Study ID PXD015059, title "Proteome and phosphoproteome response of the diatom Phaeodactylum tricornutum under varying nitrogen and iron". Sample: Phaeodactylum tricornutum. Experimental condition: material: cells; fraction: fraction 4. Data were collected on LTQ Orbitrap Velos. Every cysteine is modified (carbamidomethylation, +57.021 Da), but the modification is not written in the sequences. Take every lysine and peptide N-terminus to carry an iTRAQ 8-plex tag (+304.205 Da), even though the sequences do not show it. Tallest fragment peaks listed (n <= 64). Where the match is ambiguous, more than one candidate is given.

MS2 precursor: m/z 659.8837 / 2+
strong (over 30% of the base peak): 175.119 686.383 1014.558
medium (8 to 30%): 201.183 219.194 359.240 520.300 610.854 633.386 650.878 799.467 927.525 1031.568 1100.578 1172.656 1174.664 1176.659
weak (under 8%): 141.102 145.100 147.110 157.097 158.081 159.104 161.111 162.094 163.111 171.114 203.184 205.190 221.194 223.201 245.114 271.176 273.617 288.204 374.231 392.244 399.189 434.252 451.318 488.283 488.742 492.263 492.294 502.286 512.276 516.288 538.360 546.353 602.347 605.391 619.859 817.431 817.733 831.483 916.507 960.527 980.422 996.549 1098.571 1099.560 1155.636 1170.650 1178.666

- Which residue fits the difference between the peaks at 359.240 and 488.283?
  The residue matching the gap of 129.043 is glutamate (E), residue mass 129.043.

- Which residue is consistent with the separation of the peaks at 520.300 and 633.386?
  The residue matching the gap of 113.086 is leucine or isoleucine (L/I), residue mass 113.084.

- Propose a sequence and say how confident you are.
  SQLPTEALR
Est. probability: 0.99

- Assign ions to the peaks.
  175.119 = y1, 271.176 = y2-NH3, 288.204 = y2, 359.240 = y3, 392.244 = b1, 399.189 = internal PTEA, 488.283 = y4, 512.276 = internal PTEAL, 520.300 = b2, 605.391 = a3, 633.386 = b3, 650.878 = prec-H2O^2, 686.383 = y6, 799.467 = y7, 831.483 = b5, 927.525 = y8, 960.527 = b6, 1031.568 = b7

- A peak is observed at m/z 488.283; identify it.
  The ion observed at m/z 488.283 is y4. It represents the last 4 residues (EALR), charge 1+.

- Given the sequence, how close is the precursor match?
  Theoretical m/z 659.8852; mass error -2.3 ppm.